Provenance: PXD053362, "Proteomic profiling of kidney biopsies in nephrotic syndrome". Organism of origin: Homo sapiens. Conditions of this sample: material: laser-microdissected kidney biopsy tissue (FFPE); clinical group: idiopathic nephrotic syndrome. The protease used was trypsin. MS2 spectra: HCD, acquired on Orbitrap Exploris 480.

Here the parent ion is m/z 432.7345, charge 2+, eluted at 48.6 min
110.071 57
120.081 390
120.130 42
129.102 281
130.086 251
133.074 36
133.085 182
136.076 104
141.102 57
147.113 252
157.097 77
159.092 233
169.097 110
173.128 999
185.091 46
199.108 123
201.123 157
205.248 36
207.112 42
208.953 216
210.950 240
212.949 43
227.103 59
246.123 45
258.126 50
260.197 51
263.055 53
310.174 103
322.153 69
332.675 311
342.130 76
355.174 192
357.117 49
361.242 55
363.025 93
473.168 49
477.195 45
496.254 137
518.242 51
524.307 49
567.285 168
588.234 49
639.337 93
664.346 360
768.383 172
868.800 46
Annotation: 147.11 (y1 +K), 310.17 (y2 +Y), 496.25 (y3 +W), 567.29 (y4 +A), 664.35 (y5 +P), 332.68 (y5²⁺), 201.12 (b2 +SL), 129.10 (y1-H2O), 130.09 (y1-NH3), 173.13 (a2), 141.10 (internal-PA-CO), 169.10 (internal-PA), 355.17 (internal-PAW), 518.24 (internal-PAWY), 136.08 (immonium Y), 159.09 (immonium W)
Sequence: SLPAWYK (confidence 98%)
Mods: none
Theoretical neutral mass: 863.4541 Da
Error: +0.4 ppm
Share of listed intensity explained: 59%
Bonds covered: 5 of 6
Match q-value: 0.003
Organism: Homo sapiens